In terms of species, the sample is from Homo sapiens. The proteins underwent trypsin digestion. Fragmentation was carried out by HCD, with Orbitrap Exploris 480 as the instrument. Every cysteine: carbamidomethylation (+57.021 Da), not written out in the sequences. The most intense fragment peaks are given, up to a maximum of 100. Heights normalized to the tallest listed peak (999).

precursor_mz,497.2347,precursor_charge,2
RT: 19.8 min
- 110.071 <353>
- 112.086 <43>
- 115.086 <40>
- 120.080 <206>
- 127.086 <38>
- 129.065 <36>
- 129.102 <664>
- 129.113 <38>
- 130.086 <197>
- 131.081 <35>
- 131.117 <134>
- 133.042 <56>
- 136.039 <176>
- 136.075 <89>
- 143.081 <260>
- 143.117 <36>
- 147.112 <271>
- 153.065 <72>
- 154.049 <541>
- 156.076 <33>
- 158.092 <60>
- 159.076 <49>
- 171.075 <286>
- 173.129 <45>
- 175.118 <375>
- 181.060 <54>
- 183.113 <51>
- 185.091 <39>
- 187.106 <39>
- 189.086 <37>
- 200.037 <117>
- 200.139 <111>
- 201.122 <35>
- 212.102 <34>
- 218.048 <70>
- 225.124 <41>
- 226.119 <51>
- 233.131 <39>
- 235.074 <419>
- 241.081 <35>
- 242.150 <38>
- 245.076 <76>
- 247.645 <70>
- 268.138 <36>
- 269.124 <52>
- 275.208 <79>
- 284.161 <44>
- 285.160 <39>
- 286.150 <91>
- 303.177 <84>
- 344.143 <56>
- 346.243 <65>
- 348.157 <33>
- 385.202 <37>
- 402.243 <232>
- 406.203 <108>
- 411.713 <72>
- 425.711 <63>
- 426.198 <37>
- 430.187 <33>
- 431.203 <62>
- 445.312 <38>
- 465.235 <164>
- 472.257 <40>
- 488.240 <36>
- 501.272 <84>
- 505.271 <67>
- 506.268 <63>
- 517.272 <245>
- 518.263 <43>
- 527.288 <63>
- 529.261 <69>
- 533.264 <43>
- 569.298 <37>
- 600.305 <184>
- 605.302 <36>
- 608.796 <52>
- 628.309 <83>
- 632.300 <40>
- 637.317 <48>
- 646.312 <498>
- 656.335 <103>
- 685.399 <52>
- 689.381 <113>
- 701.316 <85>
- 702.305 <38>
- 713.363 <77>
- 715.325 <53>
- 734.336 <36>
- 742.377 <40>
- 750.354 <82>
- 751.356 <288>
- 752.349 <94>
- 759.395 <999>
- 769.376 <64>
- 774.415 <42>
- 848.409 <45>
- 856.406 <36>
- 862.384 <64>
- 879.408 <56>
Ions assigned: y_6 = 759.395 | y_5 = 646.312 | b_2 = 235.074 | y_1 = 175.118 | b_2-CH4SO = 171.075 | y_4 = 517.272 | y_3 = 402.243 | precursor-CH4SO^2+ = 465.235 | y_2-NH3 = 286.150 | y_2 = 303.177 | y_1-NH3 = 158.092 | internal-EDV = 344.143 | b_3-CH4SO = 284.161 | immonium R-NH3 = 112.086 | immonium R = 129.113 | b_3 = 348.157
Leading candidate: SM[Oxidation]LEDVQR
Assignment confidence: 99%
Runners-up: none found
Matched intensity: 33%
Bond coverage: 6 of 7
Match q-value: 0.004
Protein match: RNA-binding protein 28 (RBM28, Q9NW13)
Protein positions: 53-60
Measured neutral mass: 992.455 Da
Cleavage: one end was not made by the enzyme
Order not fixed by the main ion series: S1-M2